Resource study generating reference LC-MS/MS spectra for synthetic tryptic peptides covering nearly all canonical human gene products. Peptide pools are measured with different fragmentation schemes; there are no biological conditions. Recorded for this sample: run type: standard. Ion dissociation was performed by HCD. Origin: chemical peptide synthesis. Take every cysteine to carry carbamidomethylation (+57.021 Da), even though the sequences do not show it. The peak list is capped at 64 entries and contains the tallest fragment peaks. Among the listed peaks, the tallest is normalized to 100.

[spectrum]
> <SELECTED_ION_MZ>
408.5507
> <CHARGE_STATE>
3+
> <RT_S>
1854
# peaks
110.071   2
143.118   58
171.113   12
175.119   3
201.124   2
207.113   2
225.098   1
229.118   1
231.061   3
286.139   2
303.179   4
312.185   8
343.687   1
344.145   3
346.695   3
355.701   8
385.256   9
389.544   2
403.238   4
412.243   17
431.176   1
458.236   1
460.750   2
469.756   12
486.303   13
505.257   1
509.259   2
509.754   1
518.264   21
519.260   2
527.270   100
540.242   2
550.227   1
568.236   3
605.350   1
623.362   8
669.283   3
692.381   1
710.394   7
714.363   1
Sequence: GLDDLSHTPLR
How sure: 0.99
Mods: none | Molecular formula: C52H86N16O18 | Theoretical neutral mass: 1222.6306 Da | Mass error: -0.3 ppm | Matched intensity: 94% | Bonds covered: 9 of 10 | Measured neutral mass: 1222.630 Da | Order taken from the database: P9-L10
Peak labels: 110.071 is immonium H, 143.118 is a2, 171.113 is b2, 175.119 is y1, 201.124 is int LS, 225.098 is int SH, 229.118 is int LD, 231.061 is int DD, 286.139 is b3, 303.179 is y5-H2O 2+, 312.185 is y5 2+, 344.145 is int LDD, 346.695 is y6-H2O 2+, 355.701 is y6 2+, 385.256 is y3, 389.544 is y10 3+, 403.238 is y7-H2O 2+, 412.243 is y7 2+, 431.176 is int DDLS, 460.750 is y8-H2O 2+, 469.756 is y8 2+, 486.303 is y4, 518.264 is y9-H2O 2+, 527.270 is y9 2+, 605.350 is y5-H2O, 623.362 is y5, 692.381 is y6-H2O, 710.394 is y6